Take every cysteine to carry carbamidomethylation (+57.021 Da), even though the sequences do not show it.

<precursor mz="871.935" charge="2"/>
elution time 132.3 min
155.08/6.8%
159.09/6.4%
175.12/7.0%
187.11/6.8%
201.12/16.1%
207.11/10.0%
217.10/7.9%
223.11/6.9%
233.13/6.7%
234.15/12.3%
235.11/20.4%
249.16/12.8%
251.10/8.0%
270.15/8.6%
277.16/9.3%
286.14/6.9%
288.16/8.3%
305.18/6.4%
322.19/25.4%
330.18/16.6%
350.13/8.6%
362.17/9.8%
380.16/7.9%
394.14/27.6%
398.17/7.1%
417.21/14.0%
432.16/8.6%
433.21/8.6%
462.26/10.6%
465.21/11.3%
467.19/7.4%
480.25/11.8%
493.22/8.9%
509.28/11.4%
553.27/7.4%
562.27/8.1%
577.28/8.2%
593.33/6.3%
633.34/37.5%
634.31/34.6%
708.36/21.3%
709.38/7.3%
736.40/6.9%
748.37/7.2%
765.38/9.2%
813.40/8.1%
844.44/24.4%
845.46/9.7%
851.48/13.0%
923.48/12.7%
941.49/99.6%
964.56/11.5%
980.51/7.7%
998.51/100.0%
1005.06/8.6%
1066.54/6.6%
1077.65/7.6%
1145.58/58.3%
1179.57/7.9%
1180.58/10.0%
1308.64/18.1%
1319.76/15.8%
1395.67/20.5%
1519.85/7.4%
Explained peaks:
155.08  GP internal
201.12  SL internal
207.11  a2
217.10  b2-H2O
223.11  SY-CO internal
234.15  y2
235.11  b2
251.10  SY internal
270.15  SLS-H2O internal
286.14  IGD internal
288.16  SLS internal
330.18  b3-H2O
380.16  SYF-H2O internal
398.17  SYF internal
417.21  b4-H2O
462.26  y4
465.21  YFGP internal
480.25  PPIGD internal
577.28  y5
593.33  PPIGDL internal
634.31  y6
844.44  y8
923.48  y9-H2O
941.49  y9
980.51  y10-H2O
998.51  y10
1145.58  y11
1308.64  y12
1395.67  y13
Candidates:
* FSLSYFGPPIGDLDSK (confidence 99%)
Mods: none | Molecular formula: C82H119N17O25 | Theoretical neutral mass: 1741.8563 Da | Bond coverage: 11 of 15 | Source protein: DUF3570 domain-containing protein (Bd0652, Q6MQ34) | Organism: Bdellovibrio bacteriovorus | Stretches of unproven order: F1-S2, P9-I10, L13-D14, S15-K16

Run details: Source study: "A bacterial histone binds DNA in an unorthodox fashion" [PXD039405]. Experimental condition: organism: Bdellovibrio bacteriovorus; material: cells; extract: whole cell extract; method: Q Exactive, HCD, 120 min gradient. Peptides were generated by digestion with trypsin. The fragments were produced by HCD.